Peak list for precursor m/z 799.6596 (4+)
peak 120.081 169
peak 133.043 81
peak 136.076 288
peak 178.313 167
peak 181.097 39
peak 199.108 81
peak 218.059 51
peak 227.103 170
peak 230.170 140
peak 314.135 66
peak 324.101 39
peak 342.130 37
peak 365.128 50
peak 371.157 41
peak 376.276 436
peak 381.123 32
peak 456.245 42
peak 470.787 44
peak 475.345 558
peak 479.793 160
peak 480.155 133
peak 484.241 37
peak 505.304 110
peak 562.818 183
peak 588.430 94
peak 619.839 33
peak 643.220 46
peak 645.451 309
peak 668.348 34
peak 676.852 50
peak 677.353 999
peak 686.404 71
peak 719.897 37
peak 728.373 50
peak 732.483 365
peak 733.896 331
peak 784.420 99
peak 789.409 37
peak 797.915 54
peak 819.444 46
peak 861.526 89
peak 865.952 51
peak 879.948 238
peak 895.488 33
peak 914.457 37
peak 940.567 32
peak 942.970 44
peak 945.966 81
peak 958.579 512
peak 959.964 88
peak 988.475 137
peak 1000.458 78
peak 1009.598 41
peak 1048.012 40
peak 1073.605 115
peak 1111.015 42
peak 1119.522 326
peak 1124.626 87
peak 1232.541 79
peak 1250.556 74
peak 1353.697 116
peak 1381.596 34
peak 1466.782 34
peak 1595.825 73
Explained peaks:
* 376.276 = y1 +K(tmt)
* 475.345 = y2 +V
* 588.430 = y3 +I
* 645.451 = y4 +G
* 732.483 = y5 +S
* 861.526 = y6 +E
* 958.579 = y7 +P
* 479.793 = y7^2
* 1073.605 = y8 +D
* 1009.598 = b7
* 505.304 = b7^2
* 1124.626 = b8 +D
* 562.818 = b8^2
* 619.839 = b10^2 +GG
* 1353.697 = b11 +D
* 677.353 = b11^2
* 1466.782 = b12 +I
* 733.896 = b12^2
* 1595.825 = b13 +E
* 879.948 = b14^2 +Y
* 959.964 = b15^2 +C(cam)
* 988.475 = b16^2 +G
* 1119.522 = b18^2 +FD
* 940.567 = y7-H2O
* 470.787 = y7-H2O^2
* 668.348 = b11-H2O^2
* 789.409 = b13-H2O^2
* 1111.015 = b18-NH3^2
* 199.108 = int. PE-CO
* 218.059 = int. C(cam)G
* 227.103 = int. PE
* 314.135 = int. PES
* 324.101 = int. YC(cam)
* 342.130 = int. DPE
* 365.128 = int. C(cam)GF
* 371.157 = int. PESG
* 381.123 = int. YC(cam)G
* 480.155 = int. C(cam)GFD
* 484.241 = int. PESGI
* 120.081 = immonium F
* 133.043 = immonium C(cam)
* 136.076 = immonium Y
* 230.170 = whole tag
ID: (tmt)-IRPAVQDDGGDIEYC(cam)GFDPESGIVK(tmt)
Probability: 99%
Other contenders: none close
Chemical formula: C134[13C]8H221N33[15N]2O46S | Calculated monoisotopic mass: 3194.5960 Da | Stretches of unproven order: I1-D7

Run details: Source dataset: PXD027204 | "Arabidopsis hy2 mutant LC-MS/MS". Organism of origin: Arabidopsis thaliana. Sample conditions: strain: Col-4; material: seedlings; genotype: wild type; medium: half-strength Murashige and Skoog, 1% sucrose, agar; fraction: 5. The protein sample was treated with trypsin for digestion. Spectra from Orbitrap Fusion Lumos, fragmentation method HCD.